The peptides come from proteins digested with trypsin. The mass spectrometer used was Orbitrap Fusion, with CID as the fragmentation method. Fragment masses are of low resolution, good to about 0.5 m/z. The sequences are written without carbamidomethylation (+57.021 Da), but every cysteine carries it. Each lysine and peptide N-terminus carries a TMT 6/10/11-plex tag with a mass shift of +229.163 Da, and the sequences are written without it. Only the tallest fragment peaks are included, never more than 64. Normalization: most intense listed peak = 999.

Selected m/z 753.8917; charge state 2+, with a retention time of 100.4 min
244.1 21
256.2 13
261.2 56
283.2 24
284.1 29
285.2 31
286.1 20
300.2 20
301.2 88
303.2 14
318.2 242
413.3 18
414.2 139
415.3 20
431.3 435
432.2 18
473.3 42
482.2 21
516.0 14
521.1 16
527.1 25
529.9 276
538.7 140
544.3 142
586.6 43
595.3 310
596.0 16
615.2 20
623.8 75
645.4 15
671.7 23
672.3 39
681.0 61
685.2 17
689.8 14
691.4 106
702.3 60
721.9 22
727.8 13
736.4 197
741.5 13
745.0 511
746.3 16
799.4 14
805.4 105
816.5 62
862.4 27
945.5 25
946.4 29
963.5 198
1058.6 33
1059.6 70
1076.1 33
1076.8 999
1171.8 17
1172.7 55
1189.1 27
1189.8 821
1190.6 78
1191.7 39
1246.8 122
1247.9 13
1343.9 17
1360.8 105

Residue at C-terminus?
Glutamine (Q).

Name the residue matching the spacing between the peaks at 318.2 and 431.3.
It works out to 113.1, which fits leucine or isoleucine (L/I) (residue mass 113.1).

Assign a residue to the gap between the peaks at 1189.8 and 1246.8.
The step is 57.0; glycine (G) has residue mass 57.0 and matches it.

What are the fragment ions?
244.1 y(2)-NH3 | 261.2 y(2) | 301.2 y(3)-NH3 | 318.2 y(3) | 414.2 y(4)-NH3 | 431.3 y(4) | 432.2 y(4) M+1 | 544.3 y(5) or b(3) | 691.4 b(4) | 702.3 y(7) | 745.0 parent-H2O 2+ | 805.4 b(5) | 816.5 y(8) | 862.4 b(6) | 963.5 y(9) or b(7) | 1058.6 b(8)-H2O | 1059.6 b(8)-NH3 | 1076.8 b(8) | 1172.7 b(9)-NH3 | 1189.8 b(9) | 1190.6 b(9) M+1 | 1246.8 b(10) | 1247.9 b(10) M+1 | 1360.8 b(11)

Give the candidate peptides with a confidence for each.
GQEFNGTIIGNQ (almost certain, 99%)